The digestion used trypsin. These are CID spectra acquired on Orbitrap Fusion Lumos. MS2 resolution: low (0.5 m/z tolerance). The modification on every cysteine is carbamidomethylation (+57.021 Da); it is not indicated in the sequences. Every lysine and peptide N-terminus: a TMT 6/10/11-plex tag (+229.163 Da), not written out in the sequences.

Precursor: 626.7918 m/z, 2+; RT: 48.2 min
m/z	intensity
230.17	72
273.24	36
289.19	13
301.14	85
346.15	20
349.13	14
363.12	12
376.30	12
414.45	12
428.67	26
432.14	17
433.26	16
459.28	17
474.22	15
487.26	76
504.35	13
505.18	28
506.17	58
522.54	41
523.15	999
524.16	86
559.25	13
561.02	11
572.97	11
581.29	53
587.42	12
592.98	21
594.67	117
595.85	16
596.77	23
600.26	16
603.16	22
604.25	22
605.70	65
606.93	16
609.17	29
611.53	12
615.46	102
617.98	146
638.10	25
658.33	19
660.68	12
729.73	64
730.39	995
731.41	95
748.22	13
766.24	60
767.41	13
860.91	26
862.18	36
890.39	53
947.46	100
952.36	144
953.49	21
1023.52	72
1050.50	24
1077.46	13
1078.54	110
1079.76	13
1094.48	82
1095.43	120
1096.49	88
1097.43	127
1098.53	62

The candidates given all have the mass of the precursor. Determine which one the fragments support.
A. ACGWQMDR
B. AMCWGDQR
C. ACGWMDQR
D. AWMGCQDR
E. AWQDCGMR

The answer is E, AWQDCGMR.

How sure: 0.99
Fragment assignments:
273.24  a1
301.14  b1
363.12  y3
487.26  b2
505.18  y4-18
506.17  y4-17
523.15  y4
524.16  y4 M+1
615.46  b3
617.98  p-18(2+)
638.10  y5
730.39  b4
731.41  b4 M+1
766.24  y6
767.41  y6 M+1
890.39  b5
947.46  b6
952.36  y7
953.49  y7 M+1
1050.50  a7
1078.54  b7